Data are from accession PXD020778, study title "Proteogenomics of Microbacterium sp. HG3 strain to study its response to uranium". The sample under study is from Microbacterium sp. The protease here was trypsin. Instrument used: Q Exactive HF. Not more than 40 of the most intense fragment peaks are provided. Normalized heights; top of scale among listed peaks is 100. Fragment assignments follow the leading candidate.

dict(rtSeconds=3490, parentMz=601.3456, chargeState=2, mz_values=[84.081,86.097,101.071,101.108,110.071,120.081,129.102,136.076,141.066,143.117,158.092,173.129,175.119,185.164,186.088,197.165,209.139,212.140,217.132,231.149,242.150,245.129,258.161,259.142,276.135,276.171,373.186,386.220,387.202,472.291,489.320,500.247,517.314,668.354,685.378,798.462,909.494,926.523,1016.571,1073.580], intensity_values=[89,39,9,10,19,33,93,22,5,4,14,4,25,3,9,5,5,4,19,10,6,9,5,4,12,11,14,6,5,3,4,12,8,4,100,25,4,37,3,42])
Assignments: Imm-K-NH3 (84.081), Imm-L/I (86.097), Imm-Q (101.071), a1 (101.108), Imm-F (120.081), y1-NH3 (158.092), y1 (175.119), internal QL (242.150), b2-H2O (258.161), b2-NH3 (259.142), internal FQ (276.135), b2 (276.171), b3-H2O (386.220), b3-NH3 (387.202), a4 (489.320), b4 (517.314), y6-NH3 (668.354), y6 (685.378), y7 (798.462), y8-NH3 (909.494), y8 (926.523), y9 (1073.580)
Ranked matches:
#1 KFQLPVAGWR [confident, 99%]
Elemental formula: C58H88N16O12 | Bonds covered: 5 of 9 | Precursor neutral mass: 1200.677 Da | Order not fixed by the main ion series: P5-W9